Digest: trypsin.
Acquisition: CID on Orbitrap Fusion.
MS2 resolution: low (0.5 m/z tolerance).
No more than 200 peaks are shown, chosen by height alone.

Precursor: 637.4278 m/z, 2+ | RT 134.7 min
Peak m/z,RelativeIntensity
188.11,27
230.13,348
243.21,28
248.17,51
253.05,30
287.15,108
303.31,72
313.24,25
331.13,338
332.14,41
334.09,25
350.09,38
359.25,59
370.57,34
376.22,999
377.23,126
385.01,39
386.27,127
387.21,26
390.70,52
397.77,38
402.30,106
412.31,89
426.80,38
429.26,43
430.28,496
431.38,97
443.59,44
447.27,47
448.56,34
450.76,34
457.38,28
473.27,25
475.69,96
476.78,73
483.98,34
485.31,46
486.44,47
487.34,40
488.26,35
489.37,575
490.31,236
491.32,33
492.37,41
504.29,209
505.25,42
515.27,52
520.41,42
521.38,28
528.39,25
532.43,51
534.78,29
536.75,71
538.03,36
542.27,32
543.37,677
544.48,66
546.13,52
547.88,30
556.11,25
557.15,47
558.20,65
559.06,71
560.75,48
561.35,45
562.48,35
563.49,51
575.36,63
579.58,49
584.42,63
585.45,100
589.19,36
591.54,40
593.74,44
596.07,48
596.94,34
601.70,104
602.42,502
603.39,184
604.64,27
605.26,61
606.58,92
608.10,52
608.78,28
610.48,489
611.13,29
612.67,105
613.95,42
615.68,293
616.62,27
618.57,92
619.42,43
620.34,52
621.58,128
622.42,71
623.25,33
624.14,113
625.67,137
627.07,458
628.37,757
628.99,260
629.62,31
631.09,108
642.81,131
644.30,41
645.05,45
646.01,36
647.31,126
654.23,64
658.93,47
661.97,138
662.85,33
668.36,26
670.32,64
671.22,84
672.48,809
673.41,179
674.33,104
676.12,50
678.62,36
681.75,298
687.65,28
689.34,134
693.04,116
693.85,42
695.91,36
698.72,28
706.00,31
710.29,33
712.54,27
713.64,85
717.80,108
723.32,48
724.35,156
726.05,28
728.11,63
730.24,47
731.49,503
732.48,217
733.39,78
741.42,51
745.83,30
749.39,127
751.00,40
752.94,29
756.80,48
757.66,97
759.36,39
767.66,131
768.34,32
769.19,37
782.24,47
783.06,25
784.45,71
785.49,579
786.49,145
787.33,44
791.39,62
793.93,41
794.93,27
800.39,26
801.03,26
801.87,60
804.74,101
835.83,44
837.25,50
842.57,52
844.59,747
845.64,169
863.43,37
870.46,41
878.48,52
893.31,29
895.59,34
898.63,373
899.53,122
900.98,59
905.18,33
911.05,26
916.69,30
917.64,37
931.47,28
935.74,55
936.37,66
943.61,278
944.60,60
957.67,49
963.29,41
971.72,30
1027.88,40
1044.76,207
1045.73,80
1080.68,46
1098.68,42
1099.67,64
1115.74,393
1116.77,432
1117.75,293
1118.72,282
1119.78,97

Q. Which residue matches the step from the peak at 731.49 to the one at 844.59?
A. Peak-to-peak difference 113.10; matches leucine or isoleucine (L/I), residue mass 113.08.

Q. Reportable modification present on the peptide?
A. Yes. Modification entry: a TMT 6/10/11-plex tag on the N-terminus and a TMT 6/10/11-plex tag on K7.

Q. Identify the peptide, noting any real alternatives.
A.
* (tmt)-TVLELIK(tmt) (98%)

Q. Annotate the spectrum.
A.
- b1, 331.13
- y1, 376.22
- y1 isotope, 377.23
- a2, 402.30
- b2-H2O, 412.31
- b2, 430.28
- b2 isotope, 431.38
- y2, 489.37
- y2 isotope, 490.31
- b3, 543.37
- b3 isotope, 544.48
- y3-NH3, 585.45
- y3, 602.42
- y3 isotope, 603.39
- p-H2O(2+), 628.37
- b4, 672.48
- b4 isotope, 673.41
- y4, 731.49
- y4 isotope, 732.48
- b5, 785.49
- b5 isotope, 786.49
- y5, 844.59
- y5 isotope, 845.64
- b6, 898.63
- b6 isotope, 899.53
- y6, 943.61
- y6 isotope, 944.60

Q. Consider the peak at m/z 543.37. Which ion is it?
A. What appears at m/z 543.37 is b3, namely the first 3 residues (TVL), charge 1+.

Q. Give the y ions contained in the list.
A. y1, y2, y3, y4, y5 and y6.

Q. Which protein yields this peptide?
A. 2'-5'-oligoadenylate synthase 2 (OAS2, P29728), residues 250 to 256.

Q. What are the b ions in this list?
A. b1, b2, b3, b4, b5 and b6.